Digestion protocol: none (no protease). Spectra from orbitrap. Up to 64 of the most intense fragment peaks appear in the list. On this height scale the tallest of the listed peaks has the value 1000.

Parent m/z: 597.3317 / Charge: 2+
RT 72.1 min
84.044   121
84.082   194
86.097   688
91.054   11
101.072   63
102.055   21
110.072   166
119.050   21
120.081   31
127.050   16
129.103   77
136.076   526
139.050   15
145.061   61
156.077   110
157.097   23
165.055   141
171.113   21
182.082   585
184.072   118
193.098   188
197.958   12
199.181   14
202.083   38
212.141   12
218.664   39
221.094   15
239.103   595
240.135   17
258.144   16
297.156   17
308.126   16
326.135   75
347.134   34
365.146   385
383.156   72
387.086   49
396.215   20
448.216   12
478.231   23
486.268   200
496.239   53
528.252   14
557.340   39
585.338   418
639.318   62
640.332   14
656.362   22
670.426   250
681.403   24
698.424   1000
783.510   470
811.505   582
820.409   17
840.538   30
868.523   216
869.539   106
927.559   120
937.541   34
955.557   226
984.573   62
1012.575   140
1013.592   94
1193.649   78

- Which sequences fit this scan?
  RSLEVLIGSGY [0.99]

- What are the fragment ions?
  b6 at 698.424; Imm-L/I at 86.097; y2 at 239.103; y1 at 182.082; b7 at 811.505; Imm-Y at 136.076; a7 at 783.510; b5 at 585.338; y4-H2O at 365.146; a6 at 670.426; b9 at 955.557; b8 at 868.523; b4 at 486.268; b10 at 1012.575; Imm-E-H2O at 84.044; a9 at 927.559; GSG-H2O internal at 184.072; parent at 1193.649; y3 at 326.135; y4 at 383.156; GS internal at 145.061; y5 at 496.239; a5 at 557.340; GSG internal at 202.083; b9-H2O at 937.541; b6-NH3 at 681.403; y5-H2O at 478.231; IG internal at 171.113; Imm-E at 102.055; IGS-H2O internal at 240.135; IGS internal at 258.144; y3-H2O at 308.126; GS-H2O internal at 127.050; y2-H2O at 221.094

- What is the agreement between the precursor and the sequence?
  The m/z should be 597.3299 in theory, so the error is +3.1 ppm.

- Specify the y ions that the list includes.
  y1, y2, y3, y4 and y5.